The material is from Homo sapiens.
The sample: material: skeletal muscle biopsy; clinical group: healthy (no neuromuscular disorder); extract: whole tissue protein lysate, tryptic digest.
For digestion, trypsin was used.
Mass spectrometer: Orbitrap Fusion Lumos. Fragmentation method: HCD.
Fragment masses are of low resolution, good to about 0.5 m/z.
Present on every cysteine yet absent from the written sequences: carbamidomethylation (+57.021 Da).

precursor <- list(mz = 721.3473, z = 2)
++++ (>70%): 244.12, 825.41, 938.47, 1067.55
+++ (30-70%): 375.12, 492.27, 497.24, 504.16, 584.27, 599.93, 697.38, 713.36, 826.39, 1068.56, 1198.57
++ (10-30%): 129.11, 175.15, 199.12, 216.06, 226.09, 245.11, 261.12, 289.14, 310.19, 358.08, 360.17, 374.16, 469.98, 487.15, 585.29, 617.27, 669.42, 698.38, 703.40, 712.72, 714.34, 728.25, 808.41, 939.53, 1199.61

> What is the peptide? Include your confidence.
NEMEIQLSHANR, 99%

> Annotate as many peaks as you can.
175.15: y1
216.06: a2
226.09: b2-H2O
244.12: b2
289.14: y2
358.08: b3-NH3
360.17: y3
375.12: b3
469.98: y8(2+)
487.15: b4-NH3
497.24: y4
504.16: b4
584.27: y5
585.29: y5 isotope
599.93: y10(2+)
617.27: b5
697.38: y6
698.38: y6 isotope
728.25: b6-NH3
808.41: y7-NH3
825.41: y7
826.39: y7 isotope
938.47: y8
939.53: y8 isotope
1067.55: y9
1068.56: y9 isotope
1198.57: y10
1199.61: y10 isotope

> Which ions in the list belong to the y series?
y1, y2, y3, y4, y5, y6, y7, y8, y9 and y10.

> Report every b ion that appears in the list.
b2, b3, b4 and b5.

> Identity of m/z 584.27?
The peak at m/z 584.27 belongs to y5, i.e. the last 5 residues (SHANR), charge 1+.

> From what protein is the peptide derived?
Myosin-6 (MYH6, P13533), residues 1625 to 1636; number of other genes with the same peptide: 1.